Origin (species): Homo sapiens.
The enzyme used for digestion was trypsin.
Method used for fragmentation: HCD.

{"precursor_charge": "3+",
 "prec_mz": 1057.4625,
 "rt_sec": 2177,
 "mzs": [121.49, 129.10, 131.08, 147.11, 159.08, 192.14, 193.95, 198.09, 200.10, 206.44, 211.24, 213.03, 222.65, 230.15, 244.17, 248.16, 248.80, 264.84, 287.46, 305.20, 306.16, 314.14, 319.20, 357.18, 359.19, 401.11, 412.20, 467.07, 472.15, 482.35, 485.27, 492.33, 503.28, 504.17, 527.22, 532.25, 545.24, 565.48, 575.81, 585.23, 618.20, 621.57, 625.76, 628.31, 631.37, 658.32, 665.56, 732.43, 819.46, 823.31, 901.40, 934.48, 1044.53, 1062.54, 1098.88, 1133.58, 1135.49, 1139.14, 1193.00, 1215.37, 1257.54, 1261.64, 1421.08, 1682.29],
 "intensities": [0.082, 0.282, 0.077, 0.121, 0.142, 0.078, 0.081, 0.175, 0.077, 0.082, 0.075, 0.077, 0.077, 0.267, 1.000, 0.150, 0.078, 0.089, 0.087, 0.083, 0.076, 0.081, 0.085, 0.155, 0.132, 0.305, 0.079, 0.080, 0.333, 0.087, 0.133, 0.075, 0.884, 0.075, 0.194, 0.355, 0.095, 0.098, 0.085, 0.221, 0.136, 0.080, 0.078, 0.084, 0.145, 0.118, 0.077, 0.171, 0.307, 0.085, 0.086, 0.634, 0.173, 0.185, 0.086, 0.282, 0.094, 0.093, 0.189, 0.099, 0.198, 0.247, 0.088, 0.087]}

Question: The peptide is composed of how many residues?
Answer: It contains 32 residues.

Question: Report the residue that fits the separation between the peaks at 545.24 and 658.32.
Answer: Gap of 113.08 observed, consistent with residue mass 113.08 for leucine or isoleucine (L/I).

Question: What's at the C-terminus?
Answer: Lysine (K).

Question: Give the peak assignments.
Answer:
- 147.11: y1 +K
- 248.16: y2 +T
- 319.20: y3 +A
- 503.28: y5 +PS
- 631.37: y6 +K
- 732.43: y7 +T
- 819.46: y8 +S
- 934.48: y9 +N[+0.9840]
- 1062.54: y10 +Q
- 1133.58: y11 +A
- 1261.64: y13 +GA
- 1135.49: y22++
- 1193.00: y23++ +D
- 159.08: b2 +GT
- 545.24: b7
- 658.32: b8 +L
- 901.40: b10 +QD
- 129.10: y1-H2O
- 230.15: y2-H2O
- 485.27: y5-H2O
- 1044.53: y10-H2O
- 198.09: b3-H2O
- 527.22: b7-H2O
- 131.08: a2
- 200.10: AQ internal
- 357.18: LQD internal
- 504.17: DLDC[+57.0215] internal

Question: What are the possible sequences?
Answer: GTGSGGQLQDLDC[+57.0215]SSSDDEGAAQN[+0.9840]STKPSATK (strong, 95%)